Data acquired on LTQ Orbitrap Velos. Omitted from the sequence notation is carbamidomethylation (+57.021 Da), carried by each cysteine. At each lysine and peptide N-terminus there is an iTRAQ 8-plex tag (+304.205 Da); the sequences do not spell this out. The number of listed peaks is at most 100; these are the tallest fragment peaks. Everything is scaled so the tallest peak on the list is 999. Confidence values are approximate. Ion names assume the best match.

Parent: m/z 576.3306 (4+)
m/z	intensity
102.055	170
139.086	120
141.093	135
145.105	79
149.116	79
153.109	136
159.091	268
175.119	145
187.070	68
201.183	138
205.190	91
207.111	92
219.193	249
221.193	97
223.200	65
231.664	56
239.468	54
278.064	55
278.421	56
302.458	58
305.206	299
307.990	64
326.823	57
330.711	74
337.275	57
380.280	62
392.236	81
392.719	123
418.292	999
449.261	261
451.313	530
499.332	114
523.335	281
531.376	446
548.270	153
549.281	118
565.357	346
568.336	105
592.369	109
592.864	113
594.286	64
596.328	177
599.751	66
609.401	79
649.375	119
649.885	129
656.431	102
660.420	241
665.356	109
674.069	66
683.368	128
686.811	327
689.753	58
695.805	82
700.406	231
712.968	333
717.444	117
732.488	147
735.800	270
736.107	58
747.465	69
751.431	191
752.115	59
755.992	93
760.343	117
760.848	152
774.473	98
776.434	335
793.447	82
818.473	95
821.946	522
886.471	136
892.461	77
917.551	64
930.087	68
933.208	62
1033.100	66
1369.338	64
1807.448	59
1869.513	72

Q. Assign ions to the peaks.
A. 102.06 E immonium, 159.09 W immonium, 305.21 whole tag, 418.29 b1, 451.31 y1, 531.38 b2, 565.36 y2, 592.37 y4 2+, 592.86 y4 2+ iso1, 649.38 int TDK, 649.89 y5 2+, 660.42 b3, 700.41 y6 2+, 717.44 b4, 751.43 y3, 774.47 b5, 776.43 b9 2+, 793.45 y8 2+, 821.95 y9 2+, 886.47 y10 2+

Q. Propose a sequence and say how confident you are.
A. LLEGGETDKWNK
Assignment confidence: 0.99

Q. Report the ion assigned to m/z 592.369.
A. The ion y4 2+ accounts for m/z 592.369: the last 4 residues (KWNK), charge 2+.

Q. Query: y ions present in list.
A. y1, y2, y3, y4, y5, y6, y8, y9 and y10.

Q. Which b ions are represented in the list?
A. b1, b2, b3, b4, b5 and b9.